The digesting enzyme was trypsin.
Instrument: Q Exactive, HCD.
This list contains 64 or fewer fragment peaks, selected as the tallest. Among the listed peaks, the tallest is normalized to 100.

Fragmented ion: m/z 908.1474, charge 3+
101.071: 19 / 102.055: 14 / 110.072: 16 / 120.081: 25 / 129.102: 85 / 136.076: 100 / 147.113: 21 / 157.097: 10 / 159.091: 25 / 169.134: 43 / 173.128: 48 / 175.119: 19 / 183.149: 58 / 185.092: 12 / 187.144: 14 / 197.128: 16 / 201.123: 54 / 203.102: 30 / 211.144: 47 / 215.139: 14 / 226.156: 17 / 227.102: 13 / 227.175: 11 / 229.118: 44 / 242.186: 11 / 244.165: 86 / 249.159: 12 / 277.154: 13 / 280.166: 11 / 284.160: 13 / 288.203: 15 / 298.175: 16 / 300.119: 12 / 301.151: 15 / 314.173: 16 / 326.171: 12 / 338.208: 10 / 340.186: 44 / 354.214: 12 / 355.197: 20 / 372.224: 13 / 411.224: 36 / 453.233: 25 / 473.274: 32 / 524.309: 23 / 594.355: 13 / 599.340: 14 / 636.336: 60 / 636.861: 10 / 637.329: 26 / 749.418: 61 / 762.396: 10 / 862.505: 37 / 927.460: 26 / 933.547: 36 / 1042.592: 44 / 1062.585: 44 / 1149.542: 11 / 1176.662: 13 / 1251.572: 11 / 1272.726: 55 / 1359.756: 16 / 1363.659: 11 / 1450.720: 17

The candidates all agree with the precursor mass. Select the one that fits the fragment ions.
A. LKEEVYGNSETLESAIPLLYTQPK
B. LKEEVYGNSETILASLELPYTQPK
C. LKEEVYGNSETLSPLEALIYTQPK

The answer is C. b and y ions matched in the spectrum: 13 for A, 11 for B and 18 for C.

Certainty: 99%
Ion assignments: 147.113 [y1], 244.165 [y2], 372.224 [y3], 473.274 [y4], 636.336 [y5], 749.418 [y6], 862.505 [y7], 933.547 [y8], 1062.585 [y9], 1272.726 [y11], 636.861 [y11 2+], 1359.756 [y12], 242.186 [b2], 599.340 [b5], 762.396 [b6], 1149.542 [b10], 1363.659 [b12], 1450.720 [b13], 129.102 [y1-H2O], 226.156 [y2-H2O], 354.214 [y3-H2O], 355.197 [y3-NH3], 280.166 [int LSP-H2O], 298.175 [int LSP], 314.173 [int LEA], 340.186 [int PLE], 411.224 [int PLEA], 524.309 [int PLEAL], 101.071 [immonium Q], 102.055 [immonium E], 136.076 [immonium Y]